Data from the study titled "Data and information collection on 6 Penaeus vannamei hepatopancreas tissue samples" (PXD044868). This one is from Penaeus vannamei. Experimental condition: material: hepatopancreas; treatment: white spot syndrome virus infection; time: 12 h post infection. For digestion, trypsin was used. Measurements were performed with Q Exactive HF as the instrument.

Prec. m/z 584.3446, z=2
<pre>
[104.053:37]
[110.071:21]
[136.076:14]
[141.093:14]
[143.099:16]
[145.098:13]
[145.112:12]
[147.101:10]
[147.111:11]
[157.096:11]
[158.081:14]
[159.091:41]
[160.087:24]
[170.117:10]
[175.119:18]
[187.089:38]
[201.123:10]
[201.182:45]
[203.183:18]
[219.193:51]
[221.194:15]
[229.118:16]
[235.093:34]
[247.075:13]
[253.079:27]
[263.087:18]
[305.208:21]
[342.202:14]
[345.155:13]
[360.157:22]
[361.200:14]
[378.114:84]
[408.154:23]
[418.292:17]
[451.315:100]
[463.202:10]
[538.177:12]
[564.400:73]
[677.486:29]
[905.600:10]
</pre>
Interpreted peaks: 451.315 [y1 +K(+304.21)], 564.400 [y2 +L], 677.486 [y3 +L], 905.600 [y5 +DL], 263.087 [b2 +MM], 378.114 [b3 +D], 235.093 [a2], 342.202 [internal DLL], 360.157 [internal MDL], 104.053 [imm. M]
Proposed sequence: MMDLLLK(+304.21) (very strong)
Precursor error: +3.1 ppm; Intensity explained: 42%; From protein: Importin-5 (C7M84_024494, A0A3R7MI49); Order not fixed by the main ion series: none